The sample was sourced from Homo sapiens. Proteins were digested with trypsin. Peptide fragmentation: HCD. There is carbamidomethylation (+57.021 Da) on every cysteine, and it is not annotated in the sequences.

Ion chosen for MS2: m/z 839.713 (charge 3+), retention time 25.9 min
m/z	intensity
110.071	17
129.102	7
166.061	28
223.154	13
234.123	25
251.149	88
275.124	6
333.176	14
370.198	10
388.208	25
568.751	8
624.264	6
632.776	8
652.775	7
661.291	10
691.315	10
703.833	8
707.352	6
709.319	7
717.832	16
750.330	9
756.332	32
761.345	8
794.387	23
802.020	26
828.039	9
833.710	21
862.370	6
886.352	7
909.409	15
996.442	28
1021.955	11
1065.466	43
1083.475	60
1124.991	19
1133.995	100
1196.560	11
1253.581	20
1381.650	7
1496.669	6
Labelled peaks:
333.176: y3 +GEK
707.352: y7
794.387: y8 +S
909.409: y9 +D
996.442: y10 +S
1083.475: y11 +S
1196.560: y12 +L
1253.581: y13 +G
1381.650: y14 +Q
1496.669: y15 +D
1021.955: y20++
1065.466: y21++ +S
1133.995: y22++ +H
756.332: y22+++
802.020: y23+++ +H
251.149: b2 +IH
388.208: b3 +H
691.315: b6 +SSE
568.751: b10++
632.776: b11++ +Q
661.291: b12++ +G
717.832: b13++ +L
761.345: b14++ +S
862.370: b16++ +SD
129.102: y1-H2O
1124.991: y22-H2O++
370.198: b3-H2O
624.264: b11-NH3++
652.775: b12-NH3++
709.319: b13-NH3++
223.154: a2
833.710: parent-H2O+++
275.124: internal-HH
110.071: imm. H
Match: IHHSSESKDDQGLSSDSSSSLGEK (almost certain, 99%)
Modified residues: none
Theoretical neutral mass: 2516.1263 Da
Backbone bonds with an ion: 15 of 23
From protein: Intron Large complex component GCFC2 (GCFC2, P16383)
Protein positions: 103-126
Organism: Homo sapiens
Precursor neutral mass: 2516.117 Da